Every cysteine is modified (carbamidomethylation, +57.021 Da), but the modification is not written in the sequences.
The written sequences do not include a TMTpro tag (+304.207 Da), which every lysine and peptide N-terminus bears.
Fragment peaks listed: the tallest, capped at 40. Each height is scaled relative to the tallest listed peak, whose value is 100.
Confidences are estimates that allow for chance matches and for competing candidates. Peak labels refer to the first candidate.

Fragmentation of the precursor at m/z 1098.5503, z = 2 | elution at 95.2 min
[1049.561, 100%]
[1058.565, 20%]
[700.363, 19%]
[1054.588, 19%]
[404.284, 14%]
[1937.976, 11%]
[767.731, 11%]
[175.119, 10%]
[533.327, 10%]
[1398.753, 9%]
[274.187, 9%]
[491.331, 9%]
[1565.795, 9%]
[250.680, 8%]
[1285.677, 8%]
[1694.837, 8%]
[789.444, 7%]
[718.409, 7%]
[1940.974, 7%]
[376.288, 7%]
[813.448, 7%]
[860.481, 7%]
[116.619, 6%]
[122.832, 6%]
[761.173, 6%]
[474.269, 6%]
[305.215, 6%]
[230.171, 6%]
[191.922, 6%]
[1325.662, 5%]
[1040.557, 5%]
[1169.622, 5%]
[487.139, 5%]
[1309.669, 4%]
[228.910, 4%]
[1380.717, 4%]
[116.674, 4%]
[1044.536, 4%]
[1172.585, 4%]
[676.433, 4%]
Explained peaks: y1+ at 175.12, y2+ at 274.19, tag ion at 305.22, a1+ at 376.29, b1+ at 404.28, y4+ at 474.27, b2+ at 533.33, y6+ at 700.36, b5+ at 718.41, b6+ at 789.44, y7+ at 813.45, b7+ at 860.48, b9-H3PO4+ at 1044.54, prec-H3PO4++ at 1049.56, y9+ at 1054.59, y10+ at 1169.62, b10-H3PO4+ at 1172.59, b11-H3PO4+ at 1285.68, y12-H3PO4+ at 1309.67, y13-H3PO4+ at 1380.72, b12-H3PO4+ at 1398.75, y16-H3PO4+ at 1565.80, y17-H3PO4+ at 1694.84
First choice: VEGGAAAS[+79.9663]DQILPEAEVR (confidence 99%)
Mods: phosphorylation on S8
Theoretical neutral mass: 2195.0796 Da
Intensity explained: 70%
Protein's organism: Mus musculus
Stretches of unproven order: G3-A5, Q10-I11, P13-E14, A15-E16

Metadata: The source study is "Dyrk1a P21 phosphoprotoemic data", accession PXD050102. The origin of the sample is Mus musculus. The sample: material: whole brain; time: postnatal day 21; extract: phosphopeptide immunoaffinity enrichment. Digestion: trypsin. Instrument and fragmentation method: Orbitrap Fusion, HCD.